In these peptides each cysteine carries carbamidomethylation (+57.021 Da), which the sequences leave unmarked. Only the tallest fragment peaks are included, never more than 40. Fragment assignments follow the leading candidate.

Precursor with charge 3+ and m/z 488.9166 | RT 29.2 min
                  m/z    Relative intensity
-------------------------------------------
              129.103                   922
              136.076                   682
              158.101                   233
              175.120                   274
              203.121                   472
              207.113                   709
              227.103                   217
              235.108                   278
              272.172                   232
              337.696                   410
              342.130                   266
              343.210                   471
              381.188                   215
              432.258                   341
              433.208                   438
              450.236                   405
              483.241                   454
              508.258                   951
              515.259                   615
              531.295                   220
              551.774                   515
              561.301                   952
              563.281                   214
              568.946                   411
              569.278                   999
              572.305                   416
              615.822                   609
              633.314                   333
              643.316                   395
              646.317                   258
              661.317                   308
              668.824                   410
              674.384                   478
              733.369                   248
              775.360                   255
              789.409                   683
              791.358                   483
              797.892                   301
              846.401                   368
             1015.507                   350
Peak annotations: y3 432.258 | y4 561.301 | y5 674.384 | y5^2 337.696 | y6 789.409 | y8 1015.507 | y8^2 508.258 | y9^2 551.774 | y11^2 668.824 | b4 450.236 | b7 791.358 | y1-H2O 129.103 | b4-NH3 433.208 | precursor-NH3^3 483.241 | int. AY-CO 207.113 | int. PE 227.103 | int. AY 235.108 | int. PED 342.130 | imm. Y 136.076
ID: KAYSPEDLEERK (very strong)
PTMs: none
Formula: C63H101N17O23
Mass error: +1.6 ppm
Cleavages seen: 7 of 11
Organism: Homo sapiens
Measured neutral mass: 1463.728 Da

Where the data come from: This one is from Homo sapiens. Frag. method: HCD.